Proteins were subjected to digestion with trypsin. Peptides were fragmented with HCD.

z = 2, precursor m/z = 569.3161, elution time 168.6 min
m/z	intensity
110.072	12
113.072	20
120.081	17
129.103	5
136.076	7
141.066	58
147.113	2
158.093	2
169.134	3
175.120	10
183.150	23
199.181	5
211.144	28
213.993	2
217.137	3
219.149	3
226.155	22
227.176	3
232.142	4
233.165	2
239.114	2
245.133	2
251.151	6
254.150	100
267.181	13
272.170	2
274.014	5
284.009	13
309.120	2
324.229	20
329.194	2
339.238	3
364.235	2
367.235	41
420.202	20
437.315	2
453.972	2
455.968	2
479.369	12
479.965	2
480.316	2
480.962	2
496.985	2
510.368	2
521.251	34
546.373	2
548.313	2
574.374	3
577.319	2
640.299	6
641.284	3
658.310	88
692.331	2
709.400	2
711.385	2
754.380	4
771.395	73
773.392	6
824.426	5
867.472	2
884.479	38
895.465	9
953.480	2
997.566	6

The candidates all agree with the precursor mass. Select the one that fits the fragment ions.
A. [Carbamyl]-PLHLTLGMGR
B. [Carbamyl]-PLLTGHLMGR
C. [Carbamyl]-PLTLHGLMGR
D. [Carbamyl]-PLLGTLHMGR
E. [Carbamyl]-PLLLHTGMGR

Select E ([Carbamyl]-PLLLHTGMGR). Matched b and y ions per candidate: 7 for A, 8 for B, 6 for C, 8 for D and 12 for E.

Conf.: 99%
Marked peaks: 175.120 -> y1+, 232.142 -> y2+, 420.202 -> y4+, 521.251 -> y5+, 658.310 -> y6+, 771.395 -> y7+, 884.479 -> y8+, 997.566 -> y9+, 141.066 -> b1+, 254.150 -> b2+, 367.235 -> b3+, 480.316 -> b4+, 158.093 -> y1-NH3+, 640.299 -> y6-H2O+, 641.284 -> y6-NH3+, 113.072 -> a1+, 226.155 -> a2+, 339.238 -> a3+, 199.181 -> LL-CO internal, 227.176 -> LL internal, 239.114 -> HT internal, 251.151 -> LH internal, 364.235 -> LLH internal, 110.072 -> imm. H